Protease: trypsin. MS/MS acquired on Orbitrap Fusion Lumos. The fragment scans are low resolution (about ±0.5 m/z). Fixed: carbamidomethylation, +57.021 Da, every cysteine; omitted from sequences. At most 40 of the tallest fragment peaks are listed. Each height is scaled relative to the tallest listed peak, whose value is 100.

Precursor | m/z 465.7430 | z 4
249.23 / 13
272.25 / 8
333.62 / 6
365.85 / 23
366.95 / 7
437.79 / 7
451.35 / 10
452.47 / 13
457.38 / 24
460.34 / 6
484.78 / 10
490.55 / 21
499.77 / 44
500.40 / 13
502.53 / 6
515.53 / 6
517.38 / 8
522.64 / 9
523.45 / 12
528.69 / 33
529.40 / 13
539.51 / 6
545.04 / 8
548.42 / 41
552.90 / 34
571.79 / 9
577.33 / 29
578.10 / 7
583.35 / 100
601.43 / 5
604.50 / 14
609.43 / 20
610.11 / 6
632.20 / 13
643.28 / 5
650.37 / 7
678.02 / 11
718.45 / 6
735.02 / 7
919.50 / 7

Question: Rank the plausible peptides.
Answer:
#1 LYDNHLGKSNNFGKPR | very high

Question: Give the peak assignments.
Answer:
249.23 → a2
272.25 → y2
451.35 → y8-H2O++
452.47 → y12+++
457.38 → y4
460.34 → y8++
490.55 → y13+++
528.69 → y14+++
552.90 → y10++
571.79 → b10++
583.35 → y15+++
604.50 → y5
609.43 → y11++
643.28 → b5
678.02 → y12++
718.45 → y6
735.02 → y13++
919.50 → y8